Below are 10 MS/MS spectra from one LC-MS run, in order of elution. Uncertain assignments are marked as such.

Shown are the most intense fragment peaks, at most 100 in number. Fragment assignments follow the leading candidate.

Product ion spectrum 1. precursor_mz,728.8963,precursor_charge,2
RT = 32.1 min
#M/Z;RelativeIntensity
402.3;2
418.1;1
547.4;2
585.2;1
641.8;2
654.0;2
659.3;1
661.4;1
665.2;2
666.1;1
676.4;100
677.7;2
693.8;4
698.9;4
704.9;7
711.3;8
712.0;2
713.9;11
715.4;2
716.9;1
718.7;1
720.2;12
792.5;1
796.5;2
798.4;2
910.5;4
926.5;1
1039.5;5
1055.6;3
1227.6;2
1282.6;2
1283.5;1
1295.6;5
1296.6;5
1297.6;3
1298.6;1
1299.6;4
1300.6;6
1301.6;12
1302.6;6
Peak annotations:
720.2,parent-H2O²⁺
1039.5,y_8
910.5,y_7
1055.6,b_6
402.3,y_3
798.4,b_4
926.5,b_5
661.4,b_3
Top hit: [TMTpro]-LENHQENLR
How sure: fairly high
Theoretical neutral mass: 1455.7755 Da; Protein match: Cell growth-regulating nucleolar protein (Lyar, Q08288); Measured neutral mass: 1455.778 Da

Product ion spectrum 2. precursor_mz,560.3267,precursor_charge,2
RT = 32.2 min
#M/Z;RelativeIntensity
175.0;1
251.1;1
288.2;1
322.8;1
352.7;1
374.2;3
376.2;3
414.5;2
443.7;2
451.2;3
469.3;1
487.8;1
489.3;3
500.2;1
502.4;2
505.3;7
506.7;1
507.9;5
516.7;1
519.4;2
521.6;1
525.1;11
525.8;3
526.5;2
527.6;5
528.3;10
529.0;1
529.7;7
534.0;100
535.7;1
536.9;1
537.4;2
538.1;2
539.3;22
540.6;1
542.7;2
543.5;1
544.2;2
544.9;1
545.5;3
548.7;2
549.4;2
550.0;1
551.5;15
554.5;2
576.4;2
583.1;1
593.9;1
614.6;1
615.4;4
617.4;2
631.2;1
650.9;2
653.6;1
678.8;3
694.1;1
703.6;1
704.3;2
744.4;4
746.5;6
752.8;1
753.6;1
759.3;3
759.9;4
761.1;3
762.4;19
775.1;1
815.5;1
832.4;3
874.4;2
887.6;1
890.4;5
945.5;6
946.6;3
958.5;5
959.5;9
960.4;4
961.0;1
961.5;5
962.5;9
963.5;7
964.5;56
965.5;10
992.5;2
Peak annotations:
551.5,parent-H2O²⁺
746.5,b_4
945.5,b_6
744.4,y_6
374.2,y_3
376.2,b_1
946.6,b_6+i
489.3,b_2
874.4,b_5
Top hit: [TMTpro]-ALQEQAR
How sure: medium
Alternatives: [TMTpro]-AEAQQLR - very low
The fragments do not clearly separate these candidates.
Measured neutral mass: 1118.639 Da

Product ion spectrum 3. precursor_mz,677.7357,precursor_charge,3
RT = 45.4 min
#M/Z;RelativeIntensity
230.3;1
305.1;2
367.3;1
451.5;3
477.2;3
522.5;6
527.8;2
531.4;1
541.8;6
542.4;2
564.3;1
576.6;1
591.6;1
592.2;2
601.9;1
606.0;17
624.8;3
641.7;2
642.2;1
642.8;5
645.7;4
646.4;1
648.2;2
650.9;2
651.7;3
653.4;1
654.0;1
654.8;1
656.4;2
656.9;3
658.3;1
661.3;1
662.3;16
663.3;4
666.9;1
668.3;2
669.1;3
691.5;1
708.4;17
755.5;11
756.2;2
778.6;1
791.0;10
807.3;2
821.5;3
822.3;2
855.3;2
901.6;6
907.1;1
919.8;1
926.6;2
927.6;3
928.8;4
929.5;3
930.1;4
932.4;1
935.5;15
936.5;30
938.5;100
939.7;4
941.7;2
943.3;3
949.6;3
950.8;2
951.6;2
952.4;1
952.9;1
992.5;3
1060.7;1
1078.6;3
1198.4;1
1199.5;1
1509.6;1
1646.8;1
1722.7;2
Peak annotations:
936.5,b_3-NH3
606.0,b_5²⁺
708.4,y_4
662.3,b_6²⁺
935.5,b_3-H2O
755.5,b_8²⁺
791.0,b_9²⁺
522.5,y_2
821.5,y_5
949.6,y_6
1078.6,y_7
451.5,y_1
648.2,y_9²⁺
950.8,y_6+i
Top hit: [TMTpro]-K[TMTpro]SEEQIGEAK[TMTpro]
How sure: high
Theoretical neutral mass: 2030.1830 Da; Protein match: Ankyrin-2 (Ank2, Q8C8R3); Measured neutral mass: 2030.185 Da

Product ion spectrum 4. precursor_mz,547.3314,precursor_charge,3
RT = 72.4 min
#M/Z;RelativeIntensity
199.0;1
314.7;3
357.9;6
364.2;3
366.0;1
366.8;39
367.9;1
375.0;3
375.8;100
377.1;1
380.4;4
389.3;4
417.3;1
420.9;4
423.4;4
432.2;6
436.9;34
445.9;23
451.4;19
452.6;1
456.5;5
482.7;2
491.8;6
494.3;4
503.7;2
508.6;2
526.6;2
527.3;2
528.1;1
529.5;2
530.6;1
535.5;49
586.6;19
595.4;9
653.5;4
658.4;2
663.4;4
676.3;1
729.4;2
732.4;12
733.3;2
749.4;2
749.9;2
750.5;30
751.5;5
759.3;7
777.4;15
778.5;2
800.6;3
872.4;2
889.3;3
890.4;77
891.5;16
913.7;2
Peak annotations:
375.8,y_4²⁺
890.4,b_5
366.8,y_4-H2O²⁺
436.9,b_5-H2O²⁺
750.5,y_4
445.9,b_5²⁺
586.6,b_8-H2O²⁺
451.4,y_1
891.5,b_5+i
777.4,b_4
732.4,y_4-H2O
432.2,y_5²⁺
751.5,y_4+i
653.5,y_3
494.3,b_6²⁺
389.3,b_4²⁺
423.4,y_5-H2O²⁺
733.3,y_4-H2O+i
778.5,b_4+i
452.6,y_1+i
Top hit: [TMTpro]-ELETLPTTK[TMTpro]
How sure: high
Theoretical neutral mass: 1638.9689 Da; Measured neutral mass: 1638.972 Da

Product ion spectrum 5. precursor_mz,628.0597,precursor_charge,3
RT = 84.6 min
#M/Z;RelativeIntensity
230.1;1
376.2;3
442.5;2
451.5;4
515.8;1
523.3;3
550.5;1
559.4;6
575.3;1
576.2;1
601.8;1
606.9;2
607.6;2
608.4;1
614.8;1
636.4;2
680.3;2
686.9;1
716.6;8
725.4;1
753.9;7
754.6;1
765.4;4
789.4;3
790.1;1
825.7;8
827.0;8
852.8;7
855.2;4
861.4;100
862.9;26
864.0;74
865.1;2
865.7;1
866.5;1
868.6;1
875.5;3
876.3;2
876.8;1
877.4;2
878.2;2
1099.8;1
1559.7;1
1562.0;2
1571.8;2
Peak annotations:
716.6,b_7²⁺
753.9,y_7²⁺
559.4,y_4²⁺
765.4,b_4
451.5,y_1
523.3,b_2
376.2,b_1
636.4,b_3
680.3,y_6²⁺
Top hit: [TMTpro]-AFLESFK[TMTpro]K[TMTpro]
How sure: fairly high
Theoretical neutral mass: 1881.1546 Da; Protein match: Peripherin-2 (Prph2, P15499); Measured neutral mass: 1881.157 Da

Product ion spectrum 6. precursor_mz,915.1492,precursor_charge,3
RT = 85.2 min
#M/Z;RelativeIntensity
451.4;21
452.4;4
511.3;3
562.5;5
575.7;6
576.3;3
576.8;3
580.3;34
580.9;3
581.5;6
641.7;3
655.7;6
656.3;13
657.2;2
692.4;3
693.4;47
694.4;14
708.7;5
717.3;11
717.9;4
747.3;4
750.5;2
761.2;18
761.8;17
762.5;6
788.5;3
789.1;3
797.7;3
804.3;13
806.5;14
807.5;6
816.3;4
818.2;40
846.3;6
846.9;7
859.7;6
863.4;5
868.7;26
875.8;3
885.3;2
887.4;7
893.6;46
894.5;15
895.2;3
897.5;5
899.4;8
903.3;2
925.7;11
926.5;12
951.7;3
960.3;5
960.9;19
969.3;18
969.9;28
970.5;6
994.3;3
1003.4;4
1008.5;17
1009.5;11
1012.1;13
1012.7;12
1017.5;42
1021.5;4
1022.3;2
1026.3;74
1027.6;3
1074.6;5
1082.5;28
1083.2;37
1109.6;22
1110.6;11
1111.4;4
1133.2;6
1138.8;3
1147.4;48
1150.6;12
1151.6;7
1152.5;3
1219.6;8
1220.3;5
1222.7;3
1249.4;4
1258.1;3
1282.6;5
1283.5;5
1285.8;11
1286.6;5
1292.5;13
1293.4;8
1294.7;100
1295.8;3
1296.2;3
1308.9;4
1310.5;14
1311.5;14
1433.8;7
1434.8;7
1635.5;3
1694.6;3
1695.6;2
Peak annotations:
1026.3,b_15²⁺
1147.4,b_17²⁺
693.4,y_3
893.6,y_5
1017.5,b_15-H2O²⁺ or b_15-NH3²⁺
818.2,b_11²⁺
580.3,y_2
969.9,b_14²⁺
1082.5,b_16²⁺
868.7,b_12²⁺
1109.6,y_7
451.4,y_1
960.9,b_14-NH3²⁺ or b_14-H2O²⁺
761.2,b_10²⁺
1008.5,y_6
894.5,y_5+i
694.4,y_3+i
1311.5,b_8+i
1310.5,b_8
806.5,y_4
1292.5,b_8-H2O
656.3,b_8²⁺
1150.6,b_7
1110.6,y_7+i
1009.5,y_6+i
717.3,y_10²⁺
925.7,b_13²⁺
1293.4,b_8-H2O+i
1434.8,y_10+i
1151.6,b_7+i
1433.8,y_10
807.5,y_4+i
897.5,y_13²⁺
1282.6,a_8
863.4,b_4
1021.5,b_6
452.4,y_1+i
511.3,b_6²⁺
1222.7,y_8
750.5,b_3
Top hit: [TMTpro]-RC[Carbamidomethyl]ELSAEC[Carbamidomethyl]PNLTDSLLEK[TMTpro]
How sure: high
Theoretical neutral mass: 2742.4177 Da; Protein match: Beta-crystallin B3 (Crybb3, Q9JJU9); Measured neutral mass: 2742.426 Da

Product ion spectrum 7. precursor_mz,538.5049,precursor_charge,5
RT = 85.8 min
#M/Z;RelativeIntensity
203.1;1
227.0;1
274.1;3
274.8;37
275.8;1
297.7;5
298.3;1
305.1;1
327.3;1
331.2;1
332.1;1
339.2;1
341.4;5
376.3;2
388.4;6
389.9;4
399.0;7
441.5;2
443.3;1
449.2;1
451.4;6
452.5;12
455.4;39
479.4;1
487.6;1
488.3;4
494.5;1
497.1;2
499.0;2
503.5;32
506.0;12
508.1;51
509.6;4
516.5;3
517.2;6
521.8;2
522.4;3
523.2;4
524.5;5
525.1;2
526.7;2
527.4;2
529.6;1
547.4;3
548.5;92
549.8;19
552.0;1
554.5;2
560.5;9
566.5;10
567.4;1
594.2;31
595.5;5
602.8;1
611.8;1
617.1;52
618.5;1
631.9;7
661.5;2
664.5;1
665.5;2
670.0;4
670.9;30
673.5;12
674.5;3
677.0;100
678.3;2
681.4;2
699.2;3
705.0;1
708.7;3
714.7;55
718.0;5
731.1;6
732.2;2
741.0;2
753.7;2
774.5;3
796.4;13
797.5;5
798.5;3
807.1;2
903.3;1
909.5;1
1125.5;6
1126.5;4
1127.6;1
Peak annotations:
548.5,y_2
455.4,b_6²⁺
274.8,y_2²⁺
594.2,b_3 or y_10³⁺
796.4,b_5
506.0,b_7²⁺
566.5,a_3
560.5,y_9³⁺
1125.5,b_8
451.4,y_1
797.5,b_5+i
523.2,b_2
1126.5,b_8+i
547.4,y_4²⁺
741.0,b_11²⁺
Top hit: [TMTpro]-AFASDITDPEEDK[TMTpro]IPK[TMTpro]
How sure: high
Theoretical neutral mass: 2687.4839 Da; Protein match: S-arrestin (Sag, P20443); Measured neutral mass: 2687.488 Da

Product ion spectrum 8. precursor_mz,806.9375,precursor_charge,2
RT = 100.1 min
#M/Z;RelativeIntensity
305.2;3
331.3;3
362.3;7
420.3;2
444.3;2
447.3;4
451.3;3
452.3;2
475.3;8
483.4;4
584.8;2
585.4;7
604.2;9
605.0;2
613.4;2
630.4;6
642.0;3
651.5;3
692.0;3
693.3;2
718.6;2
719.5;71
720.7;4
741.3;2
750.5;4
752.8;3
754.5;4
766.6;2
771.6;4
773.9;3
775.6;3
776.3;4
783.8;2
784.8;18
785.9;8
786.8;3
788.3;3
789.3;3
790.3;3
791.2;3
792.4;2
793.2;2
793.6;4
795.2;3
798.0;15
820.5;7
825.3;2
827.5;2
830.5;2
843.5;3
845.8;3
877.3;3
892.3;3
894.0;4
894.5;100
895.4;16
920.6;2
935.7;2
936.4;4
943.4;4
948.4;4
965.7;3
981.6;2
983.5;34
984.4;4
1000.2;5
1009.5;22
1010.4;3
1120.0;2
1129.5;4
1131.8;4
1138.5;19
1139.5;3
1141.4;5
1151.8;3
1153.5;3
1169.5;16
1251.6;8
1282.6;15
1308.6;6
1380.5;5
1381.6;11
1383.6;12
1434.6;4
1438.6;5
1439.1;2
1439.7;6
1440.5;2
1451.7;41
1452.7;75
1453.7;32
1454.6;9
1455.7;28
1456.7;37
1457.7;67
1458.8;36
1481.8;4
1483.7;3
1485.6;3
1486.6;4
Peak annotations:
894.5,y_7
719.5,b_4
983.5,b_6
1009.5,y_8
1138.5,y_9
895.4,y_7+i
1169.5,b_7
1282.6,b_8
798.0,parent-H2O²⁺
1381.6,b_9
604.2,b_3
1251.6,y_10
475.3,b_2
362.3,b_1
820.5,b_5
630.4,y_5
776.3,y_6-NH3
720.7,b_4+i
447.3,a_2
984.4,b_6+i
1010.4,y_8+i
331.3,y_3
1139.5,y_9+i
444.3,y_4
613.4,y_5-NH3
Top hit: [TMTpro]-GIEDTYWLVGR
How sure: high
Theoretical neutral mass: 1611.8581 Da; Protein match: Retinal guanylyl cyclase 1 (Gucy2e, P52785); Measured neutral mass: 1611.860 Da

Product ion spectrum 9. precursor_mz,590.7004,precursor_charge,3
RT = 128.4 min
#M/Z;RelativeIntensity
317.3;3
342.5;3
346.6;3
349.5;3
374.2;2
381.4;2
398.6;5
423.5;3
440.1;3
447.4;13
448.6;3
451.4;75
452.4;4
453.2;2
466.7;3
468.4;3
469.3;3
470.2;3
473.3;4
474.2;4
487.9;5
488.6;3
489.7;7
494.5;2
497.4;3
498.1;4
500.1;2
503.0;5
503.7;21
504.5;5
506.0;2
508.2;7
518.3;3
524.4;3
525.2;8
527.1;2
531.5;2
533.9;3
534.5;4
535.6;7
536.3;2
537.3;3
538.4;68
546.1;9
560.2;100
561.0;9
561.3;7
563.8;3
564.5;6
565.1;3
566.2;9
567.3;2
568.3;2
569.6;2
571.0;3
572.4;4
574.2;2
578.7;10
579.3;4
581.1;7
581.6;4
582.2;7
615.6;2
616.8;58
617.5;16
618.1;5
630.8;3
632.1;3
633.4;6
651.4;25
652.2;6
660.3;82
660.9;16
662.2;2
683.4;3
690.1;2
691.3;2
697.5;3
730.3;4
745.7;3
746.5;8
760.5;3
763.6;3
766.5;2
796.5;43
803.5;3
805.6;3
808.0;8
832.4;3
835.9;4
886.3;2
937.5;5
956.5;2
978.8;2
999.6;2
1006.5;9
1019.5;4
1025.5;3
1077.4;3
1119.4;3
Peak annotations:
560.2,b_7²⁺
660.3,b_9²⁺
451.4,y_1
538.4,y_2
616.8,b_8²⁺
796.5,b_4
651.4,y_3
503.7,b_6²⁺
447.4,b_5²⁺
1006.5,b_6
652.2,y_3+i
452.4,y_1+i
683.4,b_3
Top hit: [TMTpro]-AFC[Carbamidomethyl]IPLLLSK[TMTpro]
How sure: high
Theoretical neutral mass: 1769.0770 Da; Measured neutral mass: 1769.079 Da

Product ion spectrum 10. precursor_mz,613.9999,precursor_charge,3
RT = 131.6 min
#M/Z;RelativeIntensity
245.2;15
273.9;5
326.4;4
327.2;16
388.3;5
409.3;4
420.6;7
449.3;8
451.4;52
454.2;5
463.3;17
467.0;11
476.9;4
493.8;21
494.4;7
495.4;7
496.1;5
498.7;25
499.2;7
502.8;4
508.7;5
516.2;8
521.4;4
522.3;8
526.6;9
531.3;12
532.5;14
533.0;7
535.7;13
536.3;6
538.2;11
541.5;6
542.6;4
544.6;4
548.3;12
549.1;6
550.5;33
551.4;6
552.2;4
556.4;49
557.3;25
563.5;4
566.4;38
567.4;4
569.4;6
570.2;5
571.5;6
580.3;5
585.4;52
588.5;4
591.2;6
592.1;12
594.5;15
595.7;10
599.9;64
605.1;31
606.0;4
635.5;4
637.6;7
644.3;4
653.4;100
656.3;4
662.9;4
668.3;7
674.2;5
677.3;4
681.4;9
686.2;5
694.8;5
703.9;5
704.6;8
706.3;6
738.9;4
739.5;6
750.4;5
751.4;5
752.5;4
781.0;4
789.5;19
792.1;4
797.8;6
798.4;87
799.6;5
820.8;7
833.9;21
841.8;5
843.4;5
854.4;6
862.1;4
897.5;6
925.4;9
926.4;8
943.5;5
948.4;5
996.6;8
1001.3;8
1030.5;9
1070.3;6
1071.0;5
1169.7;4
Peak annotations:
653.4,y_3
798.4,y_12²⁺
585.4,b_11-H2O²⁺
451.4,y_1
566.4,y_2
550.5,y_7²⁺
833.9,y_13²⁺
493.8,y_6²⁺
789.5,y_12-H2O²⁺
245.2,b_2
594.5,b_11²⁺
535.7,b_10-H2O²⁺
548.3,y_2-H2O
854.4,b_8
1169.7,b_11-H2O
567.4,y_2+i
Top hit: [Acetyl]-MAPSQLALFSVSDK[TMTpro]
How sure: high
Theoretical neutral mass: 1838.9773 Da; Protein match: Bifunctional purine biosynthesis protein ATIC (Atic, Q9CWJ9); Measured neutral mass: 1838.978 Da

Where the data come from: Species of origin: Mus musculus. Sample details: material: retina; mixed conditions: nine mouse strains at 4, 12 and 18 months, both sexes, plus pooled carrier channel. Protease used: trypsin. Data were collected with CID fragmentation on Orbitrap Eclipse. Low-resolution MS/MS; allow 0.5 m/z on fragment masses.